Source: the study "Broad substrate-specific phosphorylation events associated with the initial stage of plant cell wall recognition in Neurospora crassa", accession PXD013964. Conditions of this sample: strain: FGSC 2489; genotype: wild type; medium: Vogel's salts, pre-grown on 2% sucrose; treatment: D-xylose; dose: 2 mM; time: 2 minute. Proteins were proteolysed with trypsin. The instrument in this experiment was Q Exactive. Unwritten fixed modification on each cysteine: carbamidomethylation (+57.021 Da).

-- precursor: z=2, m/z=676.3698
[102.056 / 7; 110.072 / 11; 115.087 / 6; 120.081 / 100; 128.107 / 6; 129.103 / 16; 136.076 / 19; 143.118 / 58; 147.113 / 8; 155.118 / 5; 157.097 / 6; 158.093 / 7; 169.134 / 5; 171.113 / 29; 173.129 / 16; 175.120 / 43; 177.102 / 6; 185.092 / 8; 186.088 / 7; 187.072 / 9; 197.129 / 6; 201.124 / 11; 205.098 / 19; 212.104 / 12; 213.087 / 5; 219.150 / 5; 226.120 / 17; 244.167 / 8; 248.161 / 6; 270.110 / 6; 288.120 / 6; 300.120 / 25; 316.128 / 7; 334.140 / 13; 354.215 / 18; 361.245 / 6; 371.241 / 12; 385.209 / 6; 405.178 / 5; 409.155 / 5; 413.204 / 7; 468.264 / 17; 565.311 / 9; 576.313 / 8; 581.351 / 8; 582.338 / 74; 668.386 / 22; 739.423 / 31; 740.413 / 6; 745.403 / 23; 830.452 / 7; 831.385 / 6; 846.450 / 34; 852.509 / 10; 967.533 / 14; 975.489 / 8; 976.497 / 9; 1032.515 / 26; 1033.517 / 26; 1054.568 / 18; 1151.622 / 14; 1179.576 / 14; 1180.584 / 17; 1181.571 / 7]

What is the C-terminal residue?
R = arginine.

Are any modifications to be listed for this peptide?
No reportable modification.

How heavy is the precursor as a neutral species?
Using (m/z − 1.00728) × 2, the mass is 1350.725 Da.

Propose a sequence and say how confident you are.
VTPSDLASLGVHR
Assignment confidence: 99%
Other candidates: n/a

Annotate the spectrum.
y1 175.120
y4 468.264
y5 581.351
y6 668.386
y7 739.423
y8 852.509
y9 967.533
y10 1054.568
y11 1151.622
y11²⁺ 576.313
b2 201.124
b4 385.209
y1-NH3 158.093
a2 173.129
internal-PSD 300.120
internal-PSDL 413.204
imm H 110.072

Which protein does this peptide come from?
Aminomethyltransferase (NCU02727, Q7SGC2), residues 153 to 165.

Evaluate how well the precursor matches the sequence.
The theoretical value, m/z 676.3701, yields a relative error of -0.4 ppm.

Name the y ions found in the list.
y1, y4, y5, y6, y7, y8, y9, y10 and y11.

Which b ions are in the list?
b2 and b4.